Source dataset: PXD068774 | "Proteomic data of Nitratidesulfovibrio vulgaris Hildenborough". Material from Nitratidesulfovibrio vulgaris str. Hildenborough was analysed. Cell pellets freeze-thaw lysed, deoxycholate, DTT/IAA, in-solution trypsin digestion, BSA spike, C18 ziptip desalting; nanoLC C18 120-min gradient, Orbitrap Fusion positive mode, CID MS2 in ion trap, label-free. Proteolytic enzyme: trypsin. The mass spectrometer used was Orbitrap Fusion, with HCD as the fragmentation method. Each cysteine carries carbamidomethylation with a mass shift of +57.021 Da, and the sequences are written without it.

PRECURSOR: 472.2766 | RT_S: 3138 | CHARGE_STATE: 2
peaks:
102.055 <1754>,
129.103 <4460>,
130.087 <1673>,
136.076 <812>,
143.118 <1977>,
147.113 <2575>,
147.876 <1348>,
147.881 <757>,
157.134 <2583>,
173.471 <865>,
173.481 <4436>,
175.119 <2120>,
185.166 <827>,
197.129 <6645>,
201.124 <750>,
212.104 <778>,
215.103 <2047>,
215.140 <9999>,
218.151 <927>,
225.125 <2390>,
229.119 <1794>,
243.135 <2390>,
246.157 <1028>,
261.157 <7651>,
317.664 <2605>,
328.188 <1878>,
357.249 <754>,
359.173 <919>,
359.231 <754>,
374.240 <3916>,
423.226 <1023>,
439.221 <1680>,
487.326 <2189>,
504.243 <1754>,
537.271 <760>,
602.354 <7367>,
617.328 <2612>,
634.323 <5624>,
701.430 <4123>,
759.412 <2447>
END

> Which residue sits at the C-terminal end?
Lysine (K)

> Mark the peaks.
102.055 -> a1; 129.103 -> y1-H2O; 130.087 -> y1-NH3; 147.113 -> y1; 201.124 -> internal DL-CO; 215.103 -> internal VD; 215.140 -> a2; 225.125 -> b2-H2O; 229.119 -> internal DL; 243.135 -> b2; 261.157 -> y2; 328.188 -> internal LVD; 374.240 -> y3; 439.221 -> b4-H2O; 487.326 -> y4; 602.354 -> y5

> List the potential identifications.
ELVDLINK
Probability correct: 99%

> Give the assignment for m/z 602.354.
At m/z 602.354 the ion is y5, which denotes the last 5 residues (DLINK), charge 1+.